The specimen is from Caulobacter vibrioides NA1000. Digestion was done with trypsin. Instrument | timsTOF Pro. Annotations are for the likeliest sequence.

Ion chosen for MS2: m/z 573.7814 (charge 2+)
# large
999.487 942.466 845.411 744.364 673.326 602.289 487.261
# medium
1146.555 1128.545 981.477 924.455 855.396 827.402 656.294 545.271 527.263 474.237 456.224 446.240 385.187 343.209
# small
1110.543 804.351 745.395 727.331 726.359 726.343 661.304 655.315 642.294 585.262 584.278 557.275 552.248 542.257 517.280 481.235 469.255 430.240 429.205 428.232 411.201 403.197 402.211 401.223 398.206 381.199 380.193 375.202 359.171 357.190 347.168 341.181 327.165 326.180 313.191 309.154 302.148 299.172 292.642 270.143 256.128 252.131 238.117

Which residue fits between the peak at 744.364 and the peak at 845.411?
The distance between the peaks is 101.047, which fits the residue mass of threonine (T), 101.048.

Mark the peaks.
343.209 is y3+; 430.240 is y4+; 487.261 is y5+; 602.289 is y6+; 673.326 is y7+; 744.364 is y8+; 845.411 is y9+; 942.466 is y10+; 999.487 is y11+; 302.148 is b3+; 403.197 is b4+; 474.237 is b5+; 545.271 is b6+; 804.351 is b9+; 326.180 is y3-NH3+; 469.255 is y5-H2O+; 584.278 is y6-H2O+; 585.262 is y6-NH3+; 292.642 is y6-H2O++; 655.315 is y7-H2O+; 656.294 is y7-NH3+; 726.359 is y8-H2O+; 727.331 is y8-NH3+; 827.402 is y9-H2O+; 924.455 is y10-H2O+; 981.477 is y11-H2O+; 385.187 is b4-H2O+; 456.224 is b5-H2O+; 527.263 is b6-H2O+; 642.294 is b7-H2O+; 375.202 is a4+; 446.240 is a5+; 517.280 is a6+; 1146.555 is p+; 238.117 is GPT-H2O internal; 256.128 is GPT internal; 270.143 is PTA internal; 327.165 is GPTA internal; 341.181 is PTAA internal

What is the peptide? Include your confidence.
FGPTAAN(deam)GSPAR
Match probability: 99%
Alternative assignments: none found